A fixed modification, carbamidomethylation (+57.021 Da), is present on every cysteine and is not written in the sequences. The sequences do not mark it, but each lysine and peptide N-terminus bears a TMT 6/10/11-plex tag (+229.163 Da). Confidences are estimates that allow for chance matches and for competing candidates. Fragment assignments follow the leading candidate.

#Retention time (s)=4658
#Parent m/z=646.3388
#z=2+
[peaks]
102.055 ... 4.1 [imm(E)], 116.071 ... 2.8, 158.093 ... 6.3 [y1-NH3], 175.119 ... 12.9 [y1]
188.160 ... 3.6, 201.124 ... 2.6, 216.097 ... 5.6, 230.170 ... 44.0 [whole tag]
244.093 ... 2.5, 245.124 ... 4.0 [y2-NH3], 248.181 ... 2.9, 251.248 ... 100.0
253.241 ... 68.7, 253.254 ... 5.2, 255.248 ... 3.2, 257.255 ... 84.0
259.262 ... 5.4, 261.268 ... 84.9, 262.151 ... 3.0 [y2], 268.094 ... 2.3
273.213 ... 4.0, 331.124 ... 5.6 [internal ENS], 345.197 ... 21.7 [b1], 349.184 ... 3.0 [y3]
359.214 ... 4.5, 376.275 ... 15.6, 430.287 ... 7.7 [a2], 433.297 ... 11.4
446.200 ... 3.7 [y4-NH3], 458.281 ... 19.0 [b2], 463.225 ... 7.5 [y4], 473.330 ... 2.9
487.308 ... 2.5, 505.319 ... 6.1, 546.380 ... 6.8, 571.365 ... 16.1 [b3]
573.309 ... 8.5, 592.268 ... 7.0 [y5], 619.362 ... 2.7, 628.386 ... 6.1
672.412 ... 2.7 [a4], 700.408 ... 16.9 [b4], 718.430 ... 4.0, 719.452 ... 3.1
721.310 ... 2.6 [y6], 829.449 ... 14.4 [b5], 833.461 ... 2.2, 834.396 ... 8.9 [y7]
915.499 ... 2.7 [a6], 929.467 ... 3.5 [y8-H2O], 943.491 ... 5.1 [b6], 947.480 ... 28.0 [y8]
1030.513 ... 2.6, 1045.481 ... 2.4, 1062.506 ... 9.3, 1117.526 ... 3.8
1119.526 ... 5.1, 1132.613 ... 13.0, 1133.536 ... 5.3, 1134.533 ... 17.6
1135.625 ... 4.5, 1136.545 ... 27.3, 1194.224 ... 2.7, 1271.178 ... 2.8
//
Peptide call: DILEENSSR 99%
PTMs: only the fixed ones | Molecular formula: C50[13C]4H91N14[15N]O21 | Intensity explained: 31% | Cleavages seen: 8 of 8 | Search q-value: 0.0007 | From protein: DUF4795 domain-containing protein (MGAL_10B048926, A0A8B6G5Q9) | Taxon: Mytilus galloprovincialis | Measured neutral mass: 1290.663 Da | Residues whose order the peaks leave open: none

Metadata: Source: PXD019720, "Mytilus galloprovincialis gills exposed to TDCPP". The sample material stems from Mytilus galloprovincialis. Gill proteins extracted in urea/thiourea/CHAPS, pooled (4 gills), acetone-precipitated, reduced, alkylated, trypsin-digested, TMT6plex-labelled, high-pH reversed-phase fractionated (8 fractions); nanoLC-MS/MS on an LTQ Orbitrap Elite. Experimental condition: run type: fraction series; material: gills; mixed conditions: control, solvent control (acetone) and TDCPP 10 µg/L at 7 and 28 days; extract: high pH reversed-phase peptide fraction; fraction: fraction 1. Protein digestion was performed with trypsin. The spectra were recorded on LTQ Orbitrap Elite.